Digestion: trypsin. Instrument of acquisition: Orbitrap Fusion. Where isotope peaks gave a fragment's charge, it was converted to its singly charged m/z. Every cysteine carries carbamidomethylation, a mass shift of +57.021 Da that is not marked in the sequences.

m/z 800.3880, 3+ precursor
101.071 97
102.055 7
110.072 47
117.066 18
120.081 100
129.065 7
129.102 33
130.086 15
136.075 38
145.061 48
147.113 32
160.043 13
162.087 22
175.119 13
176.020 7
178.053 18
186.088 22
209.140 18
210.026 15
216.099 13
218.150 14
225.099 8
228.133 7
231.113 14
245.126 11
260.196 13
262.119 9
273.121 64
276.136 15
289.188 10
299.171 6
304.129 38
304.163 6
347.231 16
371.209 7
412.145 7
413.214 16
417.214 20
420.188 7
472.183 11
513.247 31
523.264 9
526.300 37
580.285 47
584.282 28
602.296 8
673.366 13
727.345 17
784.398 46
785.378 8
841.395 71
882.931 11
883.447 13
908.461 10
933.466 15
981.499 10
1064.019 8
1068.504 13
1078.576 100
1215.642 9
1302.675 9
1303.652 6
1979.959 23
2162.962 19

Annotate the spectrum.
| m/z | ion |
|---|---|
| 147.11 | y1 +K |
| 260.20 | y2 +I |
| 347.23 | y3 +S |
| 1078.58 | y9 |
| 1215.64 | y10 +H |
| 1302.68 | y11 +S |
| 882.93 | y15++ |
| 933.47 | y16++ +T |
| 1979.96 | y17 +N |
| 1064.02 | y18++ +F |
| 145.06 | b2 +SG |
| 273.12 | b3 +Q |
| 420.19 | b4 +F |
| 129.10 | y1-H2O |
| 130.09 | y1-NH3 |
| 981.50 | y17-H2O++ |
| 117.07 | a2 |
| 245.13 | a3 |
| 186.09 | internal-GQ |
| 216.10 | internal-NT |
| 225.10 | internal-SH |
| 262.12 | internal-FN |
| 276.14 | internal-QF |
| 101.07 | Q immonium |
| 102.06 | E immonium |
| 110.07 | H immonium |
| 120.08 | F immonium |
| 136.08 | Y immonium |

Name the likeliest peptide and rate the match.
SGQFNTSFVESHPELTQYSIK [99%]

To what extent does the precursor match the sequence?
That is an error of -0.8 ppm, since the calculated m/z is 800.3886.

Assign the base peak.
Ion F immonium is the peak at m/z 120.081: the immonium ion of phenylalanine.